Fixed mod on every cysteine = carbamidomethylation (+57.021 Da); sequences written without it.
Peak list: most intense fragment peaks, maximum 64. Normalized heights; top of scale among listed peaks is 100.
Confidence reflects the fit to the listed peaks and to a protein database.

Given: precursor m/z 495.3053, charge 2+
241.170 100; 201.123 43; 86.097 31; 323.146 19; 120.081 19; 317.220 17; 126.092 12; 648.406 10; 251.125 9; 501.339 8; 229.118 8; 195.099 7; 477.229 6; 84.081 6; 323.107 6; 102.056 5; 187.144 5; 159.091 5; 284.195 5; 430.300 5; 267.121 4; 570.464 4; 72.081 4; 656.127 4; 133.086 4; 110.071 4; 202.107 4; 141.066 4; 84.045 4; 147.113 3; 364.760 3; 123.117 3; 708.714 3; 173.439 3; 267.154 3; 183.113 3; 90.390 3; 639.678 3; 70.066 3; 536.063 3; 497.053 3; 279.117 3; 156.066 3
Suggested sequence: VELFAIGIK
Estimated confidence: 99%
Elemental formula: C48H80N10O12; Cleavages seen: 6 of 8; Source protein: Collagen alpha-1(XII) chain (COL12A1, Q99715); Species: Homo sapiens; Measured neutral mass: 988.596 Da; Termini: one end was not made by the enzyme
Assignments: imm V (72.081), imm E-H2O (84.045), imm K-NH3 (84.081), imm L/I (86.097), imm E (102.056), imm F (120.081), y1+ (147.113), a2+ (201.123), b2+ (229.118), IGI internal (284.195), y3+ (317.220), y4+ (430.300), y5+ (501.339), y6+ (648.406)

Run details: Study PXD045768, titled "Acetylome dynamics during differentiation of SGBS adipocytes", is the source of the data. Taxonomy: Homo sapiens. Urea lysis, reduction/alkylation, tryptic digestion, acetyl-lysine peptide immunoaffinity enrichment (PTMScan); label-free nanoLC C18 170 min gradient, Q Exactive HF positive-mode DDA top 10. Sample conditions: strain: SGBS; material: differentiating adipocytes (cells); treatment: adipogenic differentiation; extract: acetyl-lysine immunoaffinity enriched peptides. Protease used: trypsin. Acquisition instrument: Q Exactive HF.